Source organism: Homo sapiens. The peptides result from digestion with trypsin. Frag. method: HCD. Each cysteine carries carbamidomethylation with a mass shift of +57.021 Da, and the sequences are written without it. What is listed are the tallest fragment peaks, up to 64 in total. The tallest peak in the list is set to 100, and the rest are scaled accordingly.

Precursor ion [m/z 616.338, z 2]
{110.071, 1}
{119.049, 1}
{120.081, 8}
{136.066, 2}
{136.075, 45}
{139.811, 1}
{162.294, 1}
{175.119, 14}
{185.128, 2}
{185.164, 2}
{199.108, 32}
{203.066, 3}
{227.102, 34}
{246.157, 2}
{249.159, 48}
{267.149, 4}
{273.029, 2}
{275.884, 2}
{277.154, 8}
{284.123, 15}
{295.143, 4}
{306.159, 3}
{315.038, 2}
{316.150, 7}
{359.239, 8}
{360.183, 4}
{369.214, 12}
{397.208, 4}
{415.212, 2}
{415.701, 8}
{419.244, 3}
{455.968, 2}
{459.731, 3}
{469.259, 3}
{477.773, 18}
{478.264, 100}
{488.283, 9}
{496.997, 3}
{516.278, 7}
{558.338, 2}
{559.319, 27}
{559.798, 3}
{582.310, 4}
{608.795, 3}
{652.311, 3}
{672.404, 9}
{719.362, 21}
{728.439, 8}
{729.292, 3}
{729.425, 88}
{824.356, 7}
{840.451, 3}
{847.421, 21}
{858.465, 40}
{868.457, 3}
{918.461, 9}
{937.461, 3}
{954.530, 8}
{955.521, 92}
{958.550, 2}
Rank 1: LYPEGLAQ[Deamidated]LAR - almost certain, 99%
PTMs: deamidation on Q8
Formula: C56H90N14O17
Theoretical neutral mass: 1230.6608 Da
Explained intensity: 74%
Backbone bonds with an ion: 10 of 10
From protein: V-type proton ATPase subunit d 1 (ATP6V0D1, P61421)
Position in protein: 247-257
Organism: Homo sapiens
Measured neutral mass: 1230.661 Da
Residues whose order the peaks leave open: none
Peak identities:
175.119  y1
246.157  y2
359.239  y3
488.283  y4
559.319  y5
672.404  y6
729.425  y7
858.465  y8
955.521  y9
478.264  y9²⁺
559.798  y10²⁺
277.154  b2
840.451  y8-H2O
469.259  y9-H2O²⁺
249.159  a2
185.128  internal-LA
199.108  internal-PE-CO
227.102  internal-PE
284.123  internal-PEG
397.208  internal-PEGL
136.075  Imm-Y